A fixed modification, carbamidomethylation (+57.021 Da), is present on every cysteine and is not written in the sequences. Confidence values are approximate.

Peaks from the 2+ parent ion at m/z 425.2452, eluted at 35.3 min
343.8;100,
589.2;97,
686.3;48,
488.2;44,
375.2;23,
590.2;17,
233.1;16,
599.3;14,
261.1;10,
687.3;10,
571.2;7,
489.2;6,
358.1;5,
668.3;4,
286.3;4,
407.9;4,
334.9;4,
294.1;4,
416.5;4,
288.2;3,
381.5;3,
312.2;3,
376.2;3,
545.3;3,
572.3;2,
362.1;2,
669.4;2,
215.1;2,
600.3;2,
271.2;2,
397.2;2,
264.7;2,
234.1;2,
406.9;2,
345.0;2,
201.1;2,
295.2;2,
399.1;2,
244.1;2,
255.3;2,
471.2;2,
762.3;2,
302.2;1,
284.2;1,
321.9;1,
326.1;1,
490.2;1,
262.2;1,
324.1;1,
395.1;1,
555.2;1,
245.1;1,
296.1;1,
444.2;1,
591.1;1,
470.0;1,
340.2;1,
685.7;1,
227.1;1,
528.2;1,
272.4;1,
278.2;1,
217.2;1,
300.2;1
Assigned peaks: y2 +LR at 288.2 | y3 +S at 375.2 | y4 +L at 488.2 | y5 +T at 589.2 | y6 +P at 686.3 | y6^2 at 343.8 | b2 +YP at 261.1 | b3 +T at 362.1 | y2-NH3 at 271.2 | y3-NH3 at 358.1 | y5-H2O at 571.2 | y6-H2O at 668.3 | a2 at 233.1 | y3 iso1 at 376.2 | y4 iso1 at 489.2 | y5 iso1 at 590.2 | y6 iso1 at 687.3
Likeliest peptide: YPTLSLR
Confidence in the match: confident, 99%
Chemical formula: C39H64N10O11
Monoisotopic mass: 848.4756 Da
Error: +0.3 ppm
Matched intensity: 80%
Protein's organism: Bacillus subtilis

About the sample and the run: The origin of the sample is Bacillus subtilis subsp. subtilis NCIB 3610 = ATCC 6051 = DSM 10. Conditions of this sample: strain: NCIB 3610; material: pellicle biofilm cells; time: 28 h. Enzyme: trypsin. Fragmentation | HCD. MS2 resolution: low (0.5 m/z tolerance).